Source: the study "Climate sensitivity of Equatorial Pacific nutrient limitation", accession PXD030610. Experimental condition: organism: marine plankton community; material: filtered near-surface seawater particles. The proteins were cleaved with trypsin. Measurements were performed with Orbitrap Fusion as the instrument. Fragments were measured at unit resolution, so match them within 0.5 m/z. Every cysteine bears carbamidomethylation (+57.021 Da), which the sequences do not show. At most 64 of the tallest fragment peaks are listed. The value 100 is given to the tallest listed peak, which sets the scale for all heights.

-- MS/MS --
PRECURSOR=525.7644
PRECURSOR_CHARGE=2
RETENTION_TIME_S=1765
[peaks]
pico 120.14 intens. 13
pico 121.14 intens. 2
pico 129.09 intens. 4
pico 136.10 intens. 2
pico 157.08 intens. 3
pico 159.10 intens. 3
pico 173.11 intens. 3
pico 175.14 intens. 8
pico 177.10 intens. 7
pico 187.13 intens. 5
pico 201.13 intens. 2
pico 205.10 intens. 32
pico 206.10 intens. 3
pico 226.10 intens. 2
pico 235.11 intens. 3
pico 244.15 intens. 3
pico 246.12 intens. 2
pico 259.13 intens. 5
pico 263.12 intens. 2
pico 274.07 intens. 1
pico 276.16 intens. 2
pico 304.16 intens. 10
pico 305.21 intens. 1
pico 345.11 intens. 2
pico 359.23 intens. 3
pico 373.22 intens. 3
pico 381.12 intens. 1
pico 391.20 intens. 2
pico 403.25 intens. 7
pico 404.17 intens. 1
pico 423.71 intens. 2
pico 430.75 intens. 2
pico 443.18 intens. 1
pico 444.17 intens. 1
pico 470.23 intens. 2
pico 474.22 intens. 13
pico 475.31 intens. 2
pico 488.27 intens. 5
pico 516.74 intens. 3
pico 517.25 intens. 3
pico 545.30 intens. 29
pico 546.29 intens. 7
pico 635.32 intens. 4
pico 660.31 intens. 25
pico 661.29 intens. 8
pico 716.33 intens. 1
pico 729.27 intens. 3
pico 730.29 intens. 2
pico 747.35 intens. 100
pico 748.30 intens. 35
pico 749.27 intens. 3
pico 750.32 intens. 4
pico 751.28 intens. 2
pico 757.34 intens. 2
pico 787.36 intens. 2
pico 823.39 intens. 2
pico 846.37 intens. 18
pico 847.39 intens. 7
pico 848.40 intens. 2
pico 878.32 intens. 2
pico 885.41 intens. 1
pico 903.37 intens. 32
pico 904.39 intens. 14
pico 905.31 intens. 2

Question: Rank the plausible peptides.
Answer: FGVSDAAVER
Match probability: 99%

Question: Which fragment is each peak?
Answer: 175.14 y1, 403.25 y3, 474.22 y4, 545.30 y5, 660.31 y6, 747.35 y7, 846.37 y8, 903.37 y9, 205.10 b2, 391.20 b4, 157.08 y1-H2O, 187.13 b2-H2O, 373.22 b4-H2O, 488.27 b5-H2O, 177.10 a2, 304.16 y2 or b3, 516.74 p-H2O^2, 404.17 y3 13C, 475.31 y4 13C, 546.29 y5 13C, 661.29 y6 13C, 748.30 y7 13C, 847.39 y8 13C, 904.39 y9 13C

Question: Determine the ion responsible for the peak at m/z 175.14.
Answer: Peak m/z 175.14 -> y1: the last residue (R), charge 1+.

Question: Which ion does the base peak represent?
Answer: m/z 747.35 represents y7, namely the last 7 residues (SDAAVER), charge 1+.

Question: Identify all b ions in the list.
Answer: b2 and b4.